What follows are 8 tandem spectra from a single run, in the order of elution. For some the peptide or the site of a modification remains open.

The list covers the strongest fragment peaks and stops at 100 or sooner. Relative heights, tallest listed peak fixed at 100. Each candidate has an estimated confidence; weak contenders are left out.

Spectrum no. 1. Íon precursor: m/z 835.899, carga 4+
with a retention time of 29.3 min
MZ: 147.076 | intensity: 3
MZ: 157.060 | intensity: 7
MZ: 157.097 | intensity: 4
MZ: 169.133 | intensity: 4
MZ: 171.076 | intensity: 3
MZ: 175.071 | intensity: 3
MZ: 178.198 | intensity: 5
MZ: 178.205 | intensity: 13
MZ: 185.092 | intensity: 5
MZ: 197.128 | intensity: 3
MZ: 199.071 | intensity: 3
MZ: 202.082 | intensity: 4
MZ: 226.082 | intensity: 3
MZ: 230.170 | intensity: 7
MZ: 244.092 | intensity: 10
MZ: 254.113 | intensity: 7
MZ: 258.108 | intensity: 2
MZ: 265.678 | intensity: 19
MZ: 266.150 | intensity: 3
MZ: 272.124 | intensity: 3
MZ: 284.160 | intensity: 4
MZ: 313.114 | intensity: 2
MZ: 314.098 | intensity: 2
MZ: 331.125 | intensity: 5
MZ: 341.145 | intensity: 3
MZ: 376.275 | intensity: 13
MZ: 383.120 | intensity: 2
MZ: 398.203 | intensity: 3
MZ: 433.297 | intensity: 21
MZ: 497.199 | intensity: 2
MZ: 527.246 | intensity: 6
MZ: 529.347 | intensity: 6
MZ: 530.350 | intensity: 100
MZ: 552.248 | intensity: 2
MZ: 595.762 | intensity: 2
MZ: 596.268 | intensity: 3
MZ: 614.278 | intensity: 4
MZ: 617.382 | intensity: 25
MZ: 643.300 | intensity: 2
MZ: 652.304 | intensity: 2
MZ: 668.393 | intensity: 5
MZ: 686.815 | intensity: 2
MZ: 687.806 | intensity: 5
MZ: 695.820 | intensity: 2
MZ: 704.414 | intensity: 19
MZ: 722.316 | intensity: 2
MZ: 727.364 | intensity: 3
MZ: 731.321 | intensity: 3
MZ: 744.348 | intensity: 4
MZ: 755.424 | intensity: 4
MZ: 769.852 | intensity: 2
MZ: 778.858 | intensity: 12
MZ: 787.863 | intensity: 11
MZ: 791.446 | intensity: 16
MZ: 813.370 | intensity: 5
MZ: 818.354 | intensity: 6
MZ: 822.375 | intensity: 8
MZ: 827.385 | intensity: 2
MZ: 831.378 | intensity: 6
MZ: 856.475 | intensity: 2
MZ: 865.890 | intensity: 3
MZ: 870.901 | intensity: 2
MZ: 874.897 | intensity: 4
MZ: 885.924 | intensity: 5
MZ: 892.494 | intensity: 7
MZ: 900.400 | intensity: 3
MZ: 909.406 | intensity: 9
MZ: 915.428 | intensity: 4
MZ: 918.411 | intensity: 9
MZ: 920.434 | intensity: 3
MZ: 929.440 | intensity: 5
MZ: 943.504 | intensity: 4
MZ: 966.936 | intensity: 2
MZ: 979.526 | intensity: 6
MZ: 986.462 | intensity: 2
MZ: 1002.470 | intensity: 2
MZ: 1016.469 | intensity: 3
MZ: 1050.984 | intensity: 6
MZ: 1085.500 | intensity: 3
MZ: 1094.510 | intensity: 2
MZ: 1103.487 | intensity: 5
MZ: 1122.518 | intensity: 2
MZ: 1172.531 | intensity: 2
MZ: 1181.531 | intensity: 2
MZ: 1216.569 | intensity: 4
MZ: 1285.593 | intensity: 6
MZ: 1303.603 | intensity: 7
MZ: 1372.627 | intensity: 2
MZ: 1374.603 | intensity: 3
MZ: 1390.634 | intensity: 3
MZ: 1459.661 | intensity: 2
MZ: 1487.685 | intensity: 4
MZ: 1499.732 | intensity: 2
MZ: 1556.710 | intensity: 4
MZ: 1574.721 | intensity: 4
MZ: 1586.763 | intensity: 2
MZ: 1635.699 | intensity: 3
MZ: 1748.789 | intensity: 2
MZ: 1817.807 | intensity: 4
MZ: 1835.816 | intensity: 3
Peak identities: a_2 (147.076); b_2-H2O (157.060); SP-CO internal (157.097); PV-CO internal (169.133); b_2 (175.071); SP internal (185.092); PV internal (197.128); SN internal (202.082); tag ion (230.170); b_3-H2O (244.092); SSP-H2O internal (254.113); y_3++ (265.678); SPV-H2O internal (266.150); SSP internal (272.124); SPV internal (284.160); SNE-H2O internal (313.114); SNE internal (331.125); b_4-H2O (341.145); y_1 (376.275); PVSN internal (398.203); y_2 (433.297); PVSNE internal (527.246); y_3 (530.350); PVSNES internal (614.278); y_4 (617.382); y_5 (704.414); y_6 (791.446); b_17++ (818.354); b_18-H2O++ (865.890); b_18++ (874.897); y_7 (892.494); b_19-H2O++ (909.406); b_19++ (918.411); b_20++ (966.936); y_8 (979.526); b_21++ (1016.469); b_22-H2O++ (1050.984); b_12 (1122.518); b_24-H2O++ (1172.531); b_24++ (1181.531); b_17 (1635.699); b_18 (1748.789); b_19-H2O (1817.807); b_19 (1835.816)
Ranking:
1) SSSPSSPAAVNHHSSSDISPVSNESTSSSPGK[+229.1629] (confidence 0.90)
Mods: a TMT 6/10/11-plex tag on K32
Elemental formula: C133[13C]4H219N40[15N]O56

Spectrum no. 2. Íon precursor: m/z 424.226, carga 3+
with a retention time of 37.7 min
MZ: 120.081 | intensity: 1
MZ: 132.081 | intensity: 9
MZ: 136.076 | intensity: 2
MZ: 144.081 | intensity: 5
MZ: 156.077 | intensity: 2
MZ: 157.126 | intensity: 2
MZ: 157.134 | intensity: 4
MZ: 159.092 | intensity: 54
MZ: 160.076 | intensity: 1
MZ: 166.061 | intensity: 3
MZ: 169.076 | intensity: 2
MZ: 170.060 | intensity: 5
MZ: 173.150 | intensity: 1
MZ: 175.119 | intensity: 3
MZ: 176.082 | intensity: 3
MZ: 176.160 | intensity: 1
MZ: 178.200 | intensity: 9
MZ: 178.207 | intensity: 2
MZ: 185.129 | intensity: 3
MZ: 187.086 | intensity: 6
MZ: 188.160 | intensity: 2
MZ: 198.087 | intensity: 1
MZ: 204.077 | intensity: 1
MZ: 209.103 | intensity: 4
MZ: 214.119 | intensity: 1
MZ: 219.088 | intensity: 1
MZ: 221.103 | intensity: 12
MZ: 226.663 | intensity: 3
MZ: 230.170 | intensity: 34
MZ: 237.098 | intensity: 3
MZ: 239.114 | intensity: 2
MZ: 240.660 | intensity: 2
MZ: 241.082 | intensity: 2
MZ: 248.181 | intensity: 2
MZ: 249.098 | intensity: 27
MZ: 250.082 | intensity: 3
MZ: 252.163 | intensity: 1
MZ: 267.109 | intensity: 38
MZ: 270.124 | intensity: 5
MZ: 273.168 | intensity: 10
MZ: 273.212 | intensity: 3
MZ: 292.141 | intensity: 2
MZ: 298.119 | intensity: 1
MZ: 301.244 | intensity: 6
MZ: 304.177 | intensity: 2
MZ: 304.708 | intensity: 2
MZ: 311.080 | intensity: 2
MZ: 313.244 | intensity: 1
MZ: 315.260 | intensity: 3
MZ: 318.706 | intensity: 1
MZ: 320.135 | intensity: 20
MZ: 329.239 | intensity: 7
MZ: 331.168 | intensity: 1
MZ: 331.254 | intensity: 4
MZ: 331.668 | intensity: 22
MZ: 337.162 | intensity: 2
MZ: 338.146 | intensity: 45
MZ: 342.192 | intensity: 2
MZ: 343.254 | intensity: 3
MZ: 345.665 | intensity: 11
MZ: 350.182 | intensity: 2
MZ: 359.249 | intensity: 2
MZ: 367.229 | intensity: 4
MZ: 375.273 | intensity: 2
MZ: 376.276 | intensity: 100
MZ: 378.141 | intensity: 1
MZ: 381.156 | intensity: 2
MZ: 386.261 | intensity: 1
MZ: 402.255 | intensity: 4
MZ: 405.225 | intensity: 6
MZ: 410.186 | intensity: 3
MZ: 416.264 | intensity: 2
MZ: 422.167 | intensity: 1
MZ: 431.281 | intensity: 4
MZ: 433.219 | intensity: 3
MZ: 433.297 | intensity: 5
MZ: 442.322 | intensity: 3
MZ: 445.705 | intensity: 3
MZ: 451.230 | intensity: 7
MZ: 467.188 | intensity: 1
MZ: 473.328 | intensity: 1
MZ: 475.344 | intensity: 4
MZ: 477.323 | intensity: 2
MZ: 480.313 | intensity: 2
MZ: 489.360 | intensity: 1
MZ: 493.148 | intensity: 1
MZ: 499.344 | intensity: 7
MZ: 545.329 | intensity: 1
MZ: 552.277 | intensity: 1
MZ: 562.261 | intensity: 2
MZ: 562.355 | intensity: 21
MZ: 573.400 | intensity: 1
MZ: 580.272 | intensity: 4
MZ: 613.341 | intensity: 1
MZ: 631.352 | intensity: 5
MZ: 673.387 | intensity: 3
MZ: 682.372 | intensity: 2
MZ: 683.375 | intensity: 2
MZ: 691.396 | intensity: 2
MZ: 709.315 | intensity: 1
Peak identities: AI-CO internal (157.134); imm W (159.092); AI internal (185.129); HA internal (209.103); tag ion (230.170); a_2 (239.114); b_2-H2O (249.098); b_2 (267.109); y_2-NH3++ (273.168); b_3-H2O (320.135); b_3 (338.146); y_1-NH3 (359.249); y_1 (376.276); b_4-H2O (433.219); b_4 (451.230); y_2-NH3 (545.329); a_5 (552.277); b_5-H2O (562.261); y_2 (562.355); b_5 (580.272); y_3-H2O (673.387); y_3 (691.396); b_6 (709.315)
Ranking:
1) EHAIEEWK[+229.1629] (confidence 0.99)
Mods: a TMT 6/10/11-plex tag on K8
Elemental formula: C55[13C]4H88N13[15N]O17

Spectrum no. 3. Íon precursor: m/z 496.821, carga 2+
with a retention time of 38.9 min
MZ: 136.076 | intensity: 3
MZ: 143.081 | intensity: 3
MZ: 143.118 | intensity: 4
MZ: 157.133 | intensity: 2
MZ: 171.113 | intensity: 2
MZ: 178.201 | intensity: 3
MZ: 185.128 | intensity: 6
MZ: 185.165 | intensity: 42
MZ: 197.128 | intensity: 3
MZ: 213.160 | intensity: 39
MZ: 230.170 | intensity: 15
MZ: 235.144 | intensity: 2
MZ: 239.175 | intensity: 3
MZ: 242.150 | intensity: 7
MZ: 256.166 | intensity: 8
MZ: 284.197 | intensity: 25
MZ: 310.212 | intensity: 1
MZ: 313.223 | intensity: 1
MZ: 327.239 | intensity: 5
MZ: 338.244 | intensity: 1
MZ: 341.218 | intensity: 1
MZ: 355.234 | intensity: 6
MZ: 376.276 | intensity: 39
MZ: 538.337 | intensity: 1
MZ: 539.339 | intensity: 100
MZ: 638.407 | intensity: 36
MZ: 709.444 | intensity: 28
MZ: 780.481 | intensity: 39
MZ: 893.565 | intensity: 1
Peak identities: imm Y (136.076); AA internal (143.081); AV-CO internal (143.118); LA-CO internal (157.133); AV internal (171.113); LA internal (185.128); a_2 (185.165); b_2 (213.160); tag ion (230.170); AAV internal (242.150); LAA internal (256.166); b_3 (284.197); a_4 (327.239); b_4 (355.234); y_1 (376.276); y_2 (539.339); y_3 (638.407); y_4 (709.444); y_5 (780.481); y_6 (893.565)
Ranking:
1) VLAAVYK[+229.1629] (confidence 0.99)
Mods: a TMT 6/10/11-plex tag on K7
Elemental formula: C45[13C]4H82N9[15N]O11

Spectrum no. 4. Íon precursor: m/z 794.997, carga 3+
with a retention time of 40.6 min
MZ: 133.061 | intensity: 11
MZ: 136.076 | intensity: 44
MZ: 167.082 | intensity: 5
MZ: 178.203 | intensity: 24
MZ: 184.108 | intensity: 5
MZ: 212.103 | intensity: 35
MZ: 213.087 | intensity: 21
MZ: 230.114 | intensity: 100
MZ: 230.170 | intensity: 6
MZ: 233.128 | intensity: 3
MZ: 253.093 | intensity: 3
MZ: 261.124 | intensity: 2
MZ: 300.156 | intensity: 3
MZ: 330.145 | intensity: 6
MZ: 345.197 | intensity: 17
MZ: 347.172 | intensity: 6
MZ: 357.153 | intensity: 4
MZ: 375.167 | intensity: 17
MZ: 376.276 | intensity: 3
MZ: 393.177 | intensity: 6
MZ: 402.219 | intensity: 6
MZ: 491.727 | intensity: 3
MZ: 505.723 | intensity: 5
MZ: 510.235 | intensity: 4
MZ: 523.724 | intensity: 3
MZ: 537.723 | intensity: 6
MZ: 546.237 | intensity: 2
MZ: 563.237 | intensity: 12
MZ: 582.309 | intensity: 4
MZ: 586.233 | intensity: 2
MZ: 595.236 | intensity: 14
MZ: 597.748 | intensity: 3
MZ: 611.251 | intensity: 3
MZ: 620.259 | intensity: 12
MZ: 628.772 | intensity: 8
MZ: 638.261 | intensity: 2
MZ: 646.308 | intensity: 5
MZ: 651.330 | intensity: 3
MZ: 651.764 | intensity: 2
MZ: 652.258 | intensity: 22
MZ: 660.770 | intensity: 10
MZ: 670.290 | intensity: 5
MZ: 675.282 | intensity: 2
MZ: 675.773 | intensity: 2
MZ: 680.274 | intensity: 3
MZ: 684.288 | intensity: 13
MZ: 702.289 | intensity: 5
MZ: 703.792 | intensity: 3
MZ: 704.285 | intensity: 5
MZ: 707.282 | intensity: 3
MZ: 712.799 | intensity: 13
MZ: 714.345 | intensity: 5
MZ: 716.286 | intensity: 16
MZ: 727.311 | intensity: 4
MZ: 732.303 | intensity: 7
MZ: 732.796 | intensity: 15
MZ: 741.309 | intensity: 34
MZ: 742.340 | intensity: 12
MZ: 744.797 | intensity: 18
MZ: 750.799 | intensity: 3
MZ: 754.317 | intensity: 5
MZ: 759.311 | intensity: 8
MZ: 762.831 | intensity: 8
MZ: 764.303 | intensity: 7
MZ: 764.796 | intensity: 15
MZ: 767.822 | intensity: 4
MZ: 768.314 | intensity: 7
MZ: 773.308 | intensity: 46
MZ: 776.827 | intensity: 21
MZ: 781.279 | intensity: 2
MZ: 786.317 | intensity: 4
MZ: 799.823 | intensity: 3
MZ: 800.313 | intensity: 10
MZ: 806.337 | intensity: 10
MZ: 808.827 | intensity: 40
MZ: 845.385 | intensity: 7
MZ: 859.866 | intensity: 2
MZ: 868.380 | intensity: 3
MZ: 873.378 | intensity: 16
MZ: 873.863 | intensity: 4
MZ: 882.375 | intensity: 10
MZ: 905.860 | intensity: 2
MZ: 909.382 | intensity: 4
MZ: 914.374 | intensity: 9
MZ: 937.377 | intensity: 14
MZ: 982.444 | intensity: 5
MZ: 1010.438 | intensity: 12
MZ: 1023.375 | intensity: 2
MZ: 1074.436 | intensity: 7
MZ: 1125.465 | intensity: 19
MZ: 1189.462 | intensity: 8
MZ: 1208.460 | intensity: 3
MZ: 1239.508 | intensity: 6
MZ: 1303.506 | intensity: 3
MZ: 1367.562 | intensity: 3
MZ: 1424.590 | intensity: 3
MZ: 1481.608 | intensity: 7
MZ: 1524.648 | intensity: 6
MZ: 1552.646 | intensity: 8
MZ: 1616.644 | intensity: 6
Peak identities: y_1 (133.061); imm Y (136.076); y_2-H2O (212.103); y_2-NH3 (213.087); y_2 (230.114); tag ion (230.170); YP-CO internal (233.128); HD internal (253.093); YP internal (261.124); b_1 (345.197); NQGG internal (357.153); y_3-H2O (375.167); y_3 (393.177); b_2 (402.219); b_7++ (537.723); b_4-CH4SO (582.309); b_8-H2O++ (586.233); b_8++ (595.236); b_4 (646.308); b_9++ (652.258); b_10-H2O++ (707.282); b_10++ (716.286); b_5-CH4SO (742.340); b_11++ (744.797); b_12-H2O++ (764.303); b_12-NH3++ (764.796); b_12++ (773.308); b_13-H2O++ (799.823); b_13-NH3++ (800.313); b_5 (806.337); b_13++ (808.827); b_6-CH4SO (873.378); b_15-NH3++ (905.860); a_6 (909.382); b_15++ (914.374); b_6 (937.377); b_7-CH4SO (1010.438); b_7 (1074.436); b_8-CH4SO (1125.465); b_8 (1189.462); b_9-CH4SO (1239.508); b_9 (1303.506); b_10-CH4SO (1367.562); b_11-CH4SO (1424.590); b_12-CH4SO (1481.608); b_13-CH4SO (1552.646); b_13 (1616.644)
Ranking:
1) [+229.1629]-DGPM[+15.9949]C[+57.0215]MHDNQGGAPNYYPN (confidence 0.98)
Mods: a TMT 6/10/11-plex tag on the N-terminus, oxidation on M4 and carbamidomethylation on C5
Elemental formula: C96[13C]4H144N27[15N]O34S3
Peptide ends: one end was not made by the enzyme

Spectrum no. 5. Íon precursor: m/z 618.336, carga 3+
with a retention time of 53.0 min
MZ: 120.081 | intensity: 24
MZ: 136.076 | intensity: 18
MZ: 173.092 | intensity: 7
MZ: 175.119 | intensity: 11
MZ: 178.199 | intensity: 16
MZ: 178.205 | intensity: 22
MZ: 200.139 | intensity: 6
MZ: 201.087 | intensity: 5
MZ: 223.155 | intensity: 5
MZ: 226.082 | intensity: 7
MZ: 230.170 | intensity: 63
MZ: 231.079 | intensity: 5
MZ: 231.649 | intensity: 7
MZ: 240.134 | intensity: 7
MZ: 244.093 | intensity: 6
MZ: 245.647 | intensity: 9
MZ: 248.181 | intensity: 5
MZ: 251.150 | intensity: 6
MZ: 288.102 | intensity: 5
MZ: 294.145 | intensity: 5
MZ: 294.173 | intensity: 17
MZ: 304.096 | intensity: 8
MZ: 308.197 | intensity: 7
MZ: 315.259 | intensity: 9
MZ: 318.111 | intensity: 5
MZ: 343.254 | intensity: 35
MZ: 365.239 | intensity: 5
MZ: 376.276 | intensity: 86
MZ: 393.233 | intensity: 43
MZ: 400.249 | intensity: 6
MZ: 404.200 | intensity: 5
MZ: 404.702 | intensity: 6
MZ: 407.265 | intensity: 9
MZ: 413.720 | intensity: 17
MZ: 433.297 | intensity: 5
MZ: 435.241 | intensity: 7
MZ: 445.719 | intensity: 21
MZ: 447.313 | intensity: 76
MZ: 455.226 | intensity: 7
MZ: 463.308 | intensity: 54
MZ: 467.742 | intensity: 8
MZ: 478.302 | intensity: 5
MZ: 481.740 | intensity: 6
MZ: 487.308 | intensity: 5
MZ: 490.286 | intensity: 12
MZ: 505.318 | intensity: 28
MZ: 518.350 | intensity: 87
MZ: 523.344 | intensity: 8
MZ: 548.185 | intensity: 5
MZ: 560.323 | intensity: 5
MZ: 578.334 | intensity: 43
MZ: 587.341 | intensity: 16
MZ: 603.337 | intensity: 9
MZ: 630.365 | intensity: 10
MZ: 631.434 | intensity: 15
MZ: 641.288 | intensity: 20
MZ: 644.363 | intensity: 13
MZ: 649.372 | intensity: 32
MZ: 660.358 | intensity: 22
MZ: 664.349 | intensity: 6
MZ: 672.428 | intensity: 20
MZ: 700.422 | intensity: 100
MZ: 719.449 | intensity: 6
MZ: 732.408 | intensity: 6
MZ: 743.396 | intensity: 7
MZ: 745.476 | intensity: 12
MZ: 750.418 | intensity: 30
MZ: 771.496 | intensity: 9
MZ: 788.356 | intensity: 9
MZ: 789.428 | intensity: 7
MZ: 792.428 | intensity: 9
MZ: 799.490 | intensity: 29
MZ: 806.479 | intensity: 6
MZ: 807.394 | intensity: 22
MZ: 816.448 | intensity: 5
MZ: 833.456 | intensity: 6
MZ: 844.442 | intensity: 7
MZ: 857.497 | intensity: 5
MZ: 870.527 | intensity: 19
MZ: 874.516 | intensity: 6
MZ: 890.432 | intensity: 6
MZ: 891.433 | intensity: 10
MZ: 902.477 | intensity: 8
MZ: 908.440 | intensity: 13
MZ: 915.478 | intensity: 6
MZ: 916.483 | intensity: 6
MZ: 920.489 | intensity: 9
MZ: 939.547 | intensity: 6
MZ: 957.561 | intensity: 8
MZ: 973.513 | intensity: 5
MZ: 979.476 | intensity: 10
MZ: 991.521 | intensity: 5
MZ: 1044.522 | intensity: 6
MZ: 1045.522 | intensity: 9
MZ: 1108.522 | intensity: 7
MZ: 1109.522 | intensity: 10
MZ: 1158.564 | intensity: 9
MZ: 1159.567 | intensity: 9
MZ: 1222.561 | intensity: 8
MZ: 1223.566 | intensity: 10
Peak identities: tag ion (230.170); a_1 (315.259); b_1 (343.254); y_1 (376.276); y_2 (447.313); y_3 (518.350); b_3-CH4SO (523.344); b_3 (587.341); y_4 (631.434); b_4 (644.363); b_5-CH4SO (743.396); y_5 (745.476); b_5 (807.394); b_6-CH4SO (844.442); y_6-NH3 (857.497); y_6 (874.516); b_6-H2O (890.432); b_6 (908.440); b_7-CH4SO (915.478); b_7-CH4SO isotope (916.483); b_7 (979.476); b_8-CH4SO (1044.522); b_8 (1108.522); b_9-CH4SO (1158.564); b_9-CH4SO isotope (1159.567); b_9 (1222.561); b_9 isotope (1223.566)
Ranking:
1) [+229.1629]-LPM[+15.9949]GM[+31.9898]TAENLAAK[+229.1629] (confidence 0.85)
2) other (confidence 0.15)
Mods: a TMT 6/10/11-plex tag on the N-terminus, oxidation on M3, dioxidation on M5 and a TMT 6/10/11-plex tag on K13
Elemental formula: C73[13C]8H139N17[15N]2O25S2

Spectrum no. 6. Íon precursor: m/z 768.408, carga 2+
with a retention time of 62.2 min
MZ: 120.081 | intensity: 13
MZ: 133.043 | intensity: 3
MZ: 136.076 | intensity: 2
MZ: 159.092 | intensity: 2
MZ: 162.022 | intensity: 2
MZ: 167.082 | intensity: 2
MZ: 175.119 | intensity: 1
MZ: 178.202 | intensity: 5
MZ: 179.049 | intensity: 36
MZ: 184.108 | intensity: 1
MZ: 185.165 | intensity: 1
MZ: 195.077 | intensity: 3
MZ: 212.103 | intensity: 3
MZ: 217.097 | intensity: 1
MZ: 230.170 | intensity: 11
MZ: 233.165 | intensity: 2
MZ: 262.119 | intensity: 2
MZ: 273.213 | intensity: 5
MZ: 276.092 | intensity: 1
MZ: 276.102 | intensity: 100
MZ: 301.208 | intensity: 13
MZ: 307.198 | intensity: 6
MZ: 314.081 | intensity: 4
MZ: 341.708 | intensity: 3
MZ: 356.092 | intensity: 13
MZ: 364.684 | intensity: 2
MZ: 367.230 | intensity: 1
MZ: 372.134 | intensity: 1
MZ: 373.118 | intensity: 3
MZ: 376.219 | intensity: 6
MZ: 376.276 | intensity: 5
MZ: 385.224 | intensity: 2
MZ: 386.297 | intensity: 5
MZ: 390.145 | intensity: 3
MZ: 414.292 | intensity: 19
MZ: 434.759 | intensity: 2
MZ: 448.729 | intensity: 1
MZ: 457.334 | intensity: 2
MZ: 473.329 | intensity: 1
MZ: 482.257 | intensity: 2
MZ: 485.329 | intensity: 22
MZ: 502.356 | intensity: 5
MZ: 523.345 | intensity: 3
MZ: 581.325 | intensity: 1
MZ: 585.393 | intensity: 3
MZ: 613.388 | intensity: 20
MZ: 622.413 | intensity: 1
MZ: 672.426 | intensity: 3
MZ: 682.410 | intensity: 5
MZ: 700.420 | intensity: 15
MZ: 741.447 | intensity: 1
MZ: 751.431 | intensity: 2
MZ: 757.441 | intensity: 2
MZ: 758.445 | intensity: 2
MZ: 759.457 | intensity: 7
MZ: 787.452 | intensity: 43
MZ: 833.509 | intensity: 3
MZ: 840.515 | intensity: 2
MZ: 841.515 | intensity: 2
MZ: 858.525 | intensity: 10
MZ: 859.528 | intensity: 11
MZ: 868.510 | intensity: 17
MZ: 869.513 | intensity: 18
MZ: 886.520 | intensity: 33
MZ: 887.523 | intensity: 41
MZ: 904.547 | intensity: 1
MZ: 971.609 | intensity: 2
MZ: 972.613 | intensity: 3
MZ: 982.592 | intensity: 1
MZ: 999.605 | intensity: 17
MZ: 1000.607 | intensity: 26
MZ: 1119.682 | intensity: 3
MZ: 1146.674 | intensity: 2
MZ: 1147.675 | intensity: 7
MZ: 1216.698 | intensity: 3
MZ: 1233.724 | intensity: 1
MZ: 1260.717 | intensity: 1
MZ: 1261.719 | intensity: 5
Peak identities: imm F (120.081); imm C(cam) (133.043); y_1 (179.049); NP-CO internal (184.108); NP internal (212.103); tag ion (230.170); FN internal (262.119); a_1 (273.213); y_2 (276.102); b_1 (301.208); y_3-H2O (372.134); y_3-NH3 (373.118); a_2 (386.297); y_3 (390.145); b_2 (414.292); a_3 (457.334); b_3 (485.329); a_4 (585.393); b_4 (613.388); a_5 (672.426); b_5-H2O (682.410); b_5 (700.420); a_6 (759.457); b_6 (787.452); a_7 (858.525); a_7 isotope (859.528); b_7-H2O (868.510); b_7-H2O isotope (869.513); b_7 (886.520); a_8 (971.609); b_8 (999.605); b_9 (1146.674); b_10 (1260.717)
Ranking:
1) [+229.1629]-AIAQSSVIFNPC[+57.0215] (confidence 0.99)
Mods: a TMT 6/10/11-plex tag on the N-terminus and carbamidomethylation on C12
Elemental formula: C65[13C]4H111N16[15N]O20S
Peptide ends: one end was not made by the enzyme

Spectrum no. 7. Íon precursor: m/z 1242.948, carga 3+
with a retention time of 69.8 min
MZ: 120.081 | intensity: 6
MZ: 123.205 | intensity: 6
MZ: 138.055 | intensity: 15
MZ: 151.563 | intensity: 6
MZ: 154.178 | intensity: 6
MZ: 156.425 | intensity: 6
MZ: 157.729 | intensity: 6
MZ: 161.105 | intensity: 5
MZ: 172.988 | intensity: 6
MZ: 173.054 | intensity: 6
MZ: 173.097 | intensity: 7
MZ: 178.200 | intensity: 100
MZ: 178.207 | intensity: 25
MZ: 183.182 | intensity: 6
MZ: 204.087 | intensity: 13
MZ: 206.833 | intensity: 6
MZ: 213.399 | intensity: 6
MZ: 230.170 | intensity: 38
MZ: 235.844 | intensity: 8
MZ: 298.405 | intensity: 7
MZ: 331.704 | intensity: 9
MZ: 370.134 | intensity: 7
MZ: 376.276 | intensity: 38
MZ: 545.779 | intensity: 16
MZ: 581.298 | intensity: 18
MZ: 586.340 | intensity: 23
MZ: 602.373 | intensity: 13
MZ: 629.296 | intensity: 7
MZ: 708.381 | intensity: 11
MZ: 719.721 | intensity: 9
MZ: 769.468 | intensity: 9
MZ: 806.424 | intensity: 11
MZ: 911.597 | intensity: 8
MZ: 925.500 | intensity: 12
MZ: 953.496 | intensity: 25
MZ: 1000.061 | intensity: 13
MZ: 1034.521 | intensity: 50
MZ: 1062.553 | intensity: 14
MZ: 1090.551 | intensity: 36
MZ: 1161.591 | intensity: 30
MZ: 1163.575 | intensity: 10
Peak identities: imm F (120.081); tag ion (230.170); y_1 (376.276); b_7++ (545.779); b_8++ (581.298); b_3 (586.340); b_5 (806.424); a_6 (925.500); b_6 (953.496); y_7 (1034.521); a_7 (1062.553); b_7 (1090.551); b_8 (1161.591)
Ranking:
1) [+229.1629]-LQDYGFHAPTMSWPVAGTLM[+15.9949]IEPTESEDK[+229.1629] isolated at M+2 (confidence 0.45)
2) [+229.1629]-LQDYGFHAPTM[+15.9949]SWPVAGTLMIEPTESEDK[+229.1629] isolated at M+2 (confidence 0.40)
3) other (confidence 0.15)

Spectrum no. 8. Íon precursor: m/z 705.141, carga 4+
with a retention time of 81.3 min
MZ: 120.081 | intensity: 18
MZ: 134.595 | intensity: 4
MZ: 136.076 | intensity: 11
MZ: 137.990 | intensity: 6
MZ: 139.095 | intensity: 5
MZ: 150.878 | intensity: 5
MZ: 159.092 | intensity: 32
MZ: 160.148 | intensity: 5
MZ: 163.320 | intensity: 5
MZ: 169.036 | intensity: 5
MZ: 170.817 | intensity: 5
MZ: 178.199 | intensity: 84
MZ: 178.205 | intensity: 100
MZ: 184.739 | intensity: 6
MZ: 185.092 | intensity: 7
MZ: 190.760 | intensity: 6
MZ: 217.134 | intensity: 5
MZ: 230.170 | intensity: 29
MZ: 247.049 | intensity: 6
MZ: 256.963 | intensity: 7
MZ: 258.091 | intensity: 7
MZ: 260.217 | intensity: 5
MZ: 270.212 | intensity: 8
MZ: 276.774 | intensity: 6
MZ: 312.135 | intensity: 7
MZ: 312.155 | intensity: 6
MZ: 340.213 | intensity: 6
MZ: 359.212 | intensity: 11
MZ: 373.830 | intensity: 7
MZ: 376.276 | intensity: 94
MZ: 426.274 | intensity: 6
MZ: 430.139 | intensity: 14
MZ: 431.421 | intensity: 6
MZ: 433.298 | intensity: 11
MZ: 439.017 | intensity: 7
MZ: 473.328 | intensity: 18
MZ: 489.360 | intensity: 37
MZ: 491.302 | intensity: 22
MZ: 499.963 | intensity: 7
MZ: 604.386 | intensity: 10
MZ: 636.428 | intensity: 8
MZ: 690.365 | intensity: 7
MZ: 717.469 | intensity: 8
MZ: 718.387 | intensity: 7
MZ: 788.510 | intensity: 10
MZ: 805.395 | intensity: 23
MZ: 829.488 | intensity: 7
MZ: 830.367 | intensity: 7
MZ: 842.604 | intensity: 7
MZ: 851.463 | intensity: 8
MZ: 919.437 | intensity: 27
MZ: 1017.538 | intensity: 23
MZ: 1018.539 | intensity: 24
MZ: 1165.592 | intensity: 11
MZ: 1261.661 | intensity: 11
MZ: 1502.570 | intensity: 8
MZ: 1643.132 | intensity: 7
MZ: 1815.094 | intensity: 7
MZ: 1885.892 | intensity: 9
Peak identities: imm F (120.081); tag ion (230.170); y_1 (376.276); PC[+57.0215]GD internal (430.139); y_2 (489.360); y_4 (717.469); b_6 (718.387); y_5 (788.510); b_9 (1017.538); b_9 isotope (1018.539); b_11 (1261.661)
Ranking:
1) SRFDVILADPFIPC[+57.0215]GDLLAEVLK[+229.1629] (confidence 0.90)
Mods: carbamidomethylation on C14 and a TMT 6/10/11-plex tag on K23
Elemental formula: C127[13C]4H210N29[15N]O36S

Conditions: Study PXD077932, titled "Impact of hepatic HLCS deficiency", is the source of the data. The origin of the sample is Mus musculus. Conditions of this sample: run type: fraction series; material: liver; genotype: Hlcs floxed; time: 24 h fasted; tmt mix: eGFP-injected control and iCre-injected Hlcs liver knockout; fraction: 6. Proteins were subjected to digestion with trypsin. Setup: Orbitrap Fusion Lumos, HCD.